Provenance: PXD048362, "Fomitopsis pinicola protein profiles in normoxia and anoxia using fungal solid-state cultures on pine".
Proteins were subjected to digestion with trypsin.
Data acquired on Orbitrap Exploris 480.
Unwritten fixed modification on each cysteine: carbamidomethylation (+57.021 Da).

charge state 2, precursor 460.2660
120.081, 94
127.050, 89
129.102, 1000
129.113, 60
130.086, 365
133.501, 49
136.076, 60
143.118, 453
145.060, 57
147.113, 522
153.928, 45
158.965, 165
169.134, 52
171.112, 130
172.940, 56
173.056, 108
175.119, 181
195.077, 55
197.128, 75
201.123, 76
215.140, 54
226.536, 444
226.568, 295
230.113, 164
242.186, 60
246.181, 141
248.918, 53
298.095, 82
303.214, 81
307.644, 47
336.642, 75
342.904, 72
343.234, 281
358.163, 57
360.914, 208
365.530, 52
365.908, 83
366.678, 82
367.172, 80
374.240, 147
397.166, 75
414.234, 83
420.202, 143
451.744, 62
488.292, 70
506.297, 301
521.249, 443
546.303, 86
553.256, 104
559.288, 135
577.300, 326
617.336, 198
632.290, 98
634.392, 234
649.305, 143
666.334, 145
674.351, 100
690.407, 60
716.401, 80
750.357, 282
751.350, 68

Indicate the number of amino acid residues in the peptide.
8 amino acid residues.

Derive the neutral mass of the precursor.
918.517 Da; that is (m/z − 1.00728) times 2.

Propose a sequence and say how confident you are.
#1 GDIKYPVK: 99%

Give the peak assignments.
129.102 [y1-H2O]; 147.113 [y1]; 130.086 [y1-NH3]; 577.300 [b5]; 506.297 [y4]; 343.234 [y3]; 634.392 [y5]; 374.240 [y6++]; 246.181 [y2]; 559.288 [b5-H2O]; 173.056 [b2]; 674.351 [b6]; 414.234 [b4]; 136.076 [Y immonium]; 145.060 [a2]
Looks chimeric with: HCVVGIVANEKR, charge 3, m/z 461.25; its peaks: 175.119 [y1]; 298.095 [b2]; 303.214 [y2]; 397.166 [b3]; 546.303 [y4]; 553.256 [b5]; 617.336 [y5]; 716.401 [y6]